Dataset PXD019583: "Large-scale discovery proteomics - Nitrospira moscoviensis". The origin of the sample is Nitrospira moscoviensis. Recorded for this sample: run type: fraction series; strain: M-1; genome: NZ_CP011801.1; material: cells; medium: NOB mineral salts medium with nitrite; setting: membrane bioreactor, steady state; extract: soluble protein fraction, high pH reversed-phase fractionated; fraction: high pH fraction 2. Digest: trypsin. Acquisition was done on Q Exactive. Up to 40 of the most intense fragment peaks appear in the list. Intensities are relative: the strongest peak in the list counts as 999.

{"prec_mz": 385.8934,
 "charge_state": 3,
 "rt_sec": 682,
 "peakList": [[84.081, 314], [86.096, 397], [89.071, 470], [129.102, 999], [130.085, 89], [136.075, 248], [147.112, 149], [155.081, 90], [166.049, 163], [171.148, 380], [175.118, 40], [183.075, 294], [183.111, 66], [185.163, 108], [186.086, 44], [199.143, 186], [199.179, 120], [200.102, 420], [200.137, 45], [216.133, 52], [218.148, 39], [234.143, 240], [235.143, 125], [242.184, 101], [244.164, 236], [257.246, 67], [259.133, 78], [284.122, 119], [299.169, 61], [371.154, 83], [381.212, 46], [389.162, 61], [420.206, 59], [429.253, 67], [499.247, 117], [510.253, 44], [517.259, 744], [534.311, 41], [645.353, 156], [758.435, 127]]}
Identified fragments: 84.08 [Imm-K-NH3], 86.10 [Imm-L/I], 129.10 [y1-H2O+], 130.09 [y1-NH3+], 147.11 [y1+], 155.08 [internal PG], 171.15 [internal VV-CO], 183.08 [b2-NH3+], 199.14 [internal VV], 200.10 [b2+], 216.13 [y2-H2O+], 234.14 [y2+], 242.18 [internal LK], 259.13 [y5++], 284.12 [internal PGE], 299.17 [b3+], 371.15 [internal PGES], 381.21 [b4-NH3+], 420.21 [y4+], 429.25 [y8++], 499.25 [y5-H2O+], 517.26 [y5+], 645.35 [y6+], 758.44 [y7+]
Interpretation: AQVVLKPGESK 99%
Mods: none; Molecular formula: C51H90N14O16; Calculated monoisotopic mass: 1154.6659 Da; Cleavages seen: 8 of 10; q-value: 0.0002; Residues the ladder does not order: A1-Q2, G8-E9